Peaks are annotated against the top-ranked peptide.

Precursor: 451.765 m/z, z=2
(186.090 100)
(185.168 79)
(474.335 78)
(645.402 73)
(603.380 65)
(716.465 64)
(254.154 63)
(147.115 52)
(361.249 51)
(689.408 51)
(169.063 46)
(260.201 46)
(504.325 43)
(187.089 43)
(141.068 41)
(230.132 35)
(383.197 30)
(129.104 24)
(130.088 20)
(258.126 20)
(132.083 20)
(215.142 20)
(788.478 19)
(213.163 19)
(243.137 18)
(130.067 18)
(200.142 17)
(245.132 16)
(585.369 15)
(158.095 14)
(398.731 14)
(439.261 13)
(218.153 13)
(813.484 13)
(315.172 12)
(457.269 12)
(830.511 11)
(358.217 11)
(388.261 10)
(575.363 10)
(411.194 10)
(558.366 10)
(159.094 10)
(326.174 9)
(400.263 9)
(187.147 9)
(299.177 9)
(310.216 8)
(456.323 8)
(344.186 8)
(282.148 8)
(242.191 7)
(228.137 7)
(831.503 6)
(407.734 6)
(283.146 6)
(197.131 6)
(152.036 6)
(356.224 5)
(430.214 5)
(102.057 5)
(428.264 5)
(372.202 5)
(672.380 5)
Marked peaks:
- y1, 147.115
- y2, 218.153
- y4, 388.261
- y6, 558.366
- y7, 645.402
- b2, 258.126
- y1-H2O, 129.104
- y1-NH3, 130.088
- y2-H2O, 200.142
- y8-NH3++, 407.734
- a2, 230.132
- W immonium, 159.094
Sequences that fit: {"AWSGLGIAK": "99%"}
PTMs: none | Intensity explained: 19% | Bond coverage: 5 of 8 | Species: Carnobacterium divergens

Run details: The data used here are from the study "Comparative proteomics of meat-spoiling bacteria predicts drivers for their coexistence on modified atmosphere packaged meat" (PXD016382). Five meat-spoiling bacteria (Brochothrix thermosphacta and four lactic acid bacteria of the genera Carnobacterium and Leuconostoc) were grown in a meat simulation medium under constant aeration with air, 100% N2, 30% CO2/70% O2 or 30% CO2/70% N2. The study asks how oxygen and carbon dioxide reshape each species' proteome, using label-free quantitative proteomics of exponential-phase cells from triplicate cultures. Cleavage enzyme: trypsin. Mass spectrometer: Q Exactive HF-X. Fragmentation method: HCD.